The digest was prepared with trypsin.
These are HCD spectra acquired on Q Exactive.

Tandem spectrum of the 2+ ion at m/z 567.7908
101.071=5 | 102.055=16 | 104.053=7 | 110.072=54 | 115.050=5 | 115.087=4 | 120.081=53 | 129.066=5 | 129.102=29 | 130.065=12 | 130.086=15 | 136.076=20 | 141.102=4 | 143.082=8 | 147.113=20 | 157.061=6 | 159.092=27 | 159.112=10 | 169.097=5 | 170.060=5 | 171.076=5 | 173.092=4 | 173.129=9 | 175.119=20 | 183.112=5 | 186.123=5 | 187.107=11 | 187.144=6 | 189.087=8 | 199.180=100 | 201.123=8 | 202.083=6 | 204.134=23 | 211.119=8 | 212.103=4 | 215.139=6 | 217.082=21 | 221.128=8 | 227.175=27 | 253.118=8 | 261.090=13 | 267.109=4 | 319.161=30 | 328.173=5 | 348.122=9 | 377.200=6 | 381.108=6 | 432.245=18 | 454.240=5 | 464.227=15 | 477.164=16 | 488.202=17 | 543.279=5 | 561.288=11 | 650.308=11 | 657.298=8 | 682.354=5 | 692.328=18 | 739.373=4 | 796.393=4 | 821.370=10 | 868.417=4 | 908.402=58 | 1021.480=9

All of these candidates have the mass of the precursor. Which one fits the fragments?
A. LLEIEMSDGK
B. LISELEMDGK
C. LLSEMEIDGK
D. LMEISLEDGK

Pick C, LLSEMEIDGK. Number of matched b and y ions: 6 for A, 8 for B, 10 for C and 5 for D.

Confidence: 0.99
Fragment annotation: 102.06 [immonium E] | 104.05 [immonium M] | 129.10 [y1-H2O] | 130.09 [y1-NH3] | 147.11 [y1] | 173.13 [int(LS-CO)] | 183.11 [int(LS-H2O)] | 186.12 [y2-H2O] | 187.11 [y2-NH3] | 189.09 [int(SE-CO)] | 199.18 [a2] | 201.12 [int(LS)] | 204.13 [y2] | 217.08 [int(SE)] | 227.18 [b2] | 261.09 [int(EM)] | 319.16 [y3] | 348.12 [int(SEM)] | 432.25 [y4] | 477.16 [int(SEME)] | 543.28 [y5-H2O] | 561.29 [y5] | 692.33 [y6] | 821.37 [y7] | 908.40 [y8] | 1021.48 [y9]